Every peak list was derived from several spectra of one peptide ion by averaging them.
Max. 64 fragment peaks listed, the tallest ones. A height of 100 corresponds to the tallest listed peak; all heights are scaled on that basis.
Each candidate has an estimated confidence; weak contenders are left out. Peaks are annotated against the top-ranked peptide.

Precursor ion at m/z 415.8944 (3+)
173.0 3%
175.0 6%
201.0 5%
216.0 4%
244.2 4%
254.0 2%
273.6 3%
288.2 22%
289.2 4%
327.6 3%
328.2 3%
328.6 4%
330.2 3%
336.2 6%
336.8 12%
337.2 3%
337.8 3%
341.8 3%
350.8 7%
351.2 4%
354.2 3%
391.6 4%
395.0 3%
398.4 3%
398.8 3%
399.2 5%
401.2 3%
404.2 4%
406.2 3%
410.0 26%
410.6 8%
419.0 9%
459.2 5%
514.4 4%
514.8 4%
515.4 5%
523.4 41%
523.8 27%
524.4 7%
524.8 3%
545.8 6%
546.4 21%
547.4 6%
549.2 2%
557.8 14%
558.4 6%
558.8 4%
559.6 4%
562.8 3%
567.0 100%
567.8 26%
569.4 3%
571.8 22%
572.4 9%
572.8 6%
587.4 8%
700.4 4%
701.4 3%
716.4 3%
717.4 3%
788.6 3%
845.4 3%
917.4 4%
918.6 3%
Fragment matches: 175.0 is y1, 288.2 is y2, 546.4 is y4, 330.2 is y5^2, 917.4 is y7, 459.2 is y7^2, 523.4 is y8^2, 567.0 is y9^2, 201.0 is b2, 587.4 is b5, 700.4 is b6, 399.2 is y3-H2O, 557.8 is y9-H2O^2, 410.0 is precursor-H2O^3, 547.4 is y4 isotope, 918.6 is y7 isotope
Peptide call: ISKEELEELR, 99%
Intensity explained: 51%
Protein match: Plastin-3 (pls3, Q6DG81)
Order not fixed by the main ion series: none

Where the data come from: The sample analysed here came from Danio rerio. MS/MS fragmentation: CID. Fragment masses are of low resolution, good to about 0.5 m/z.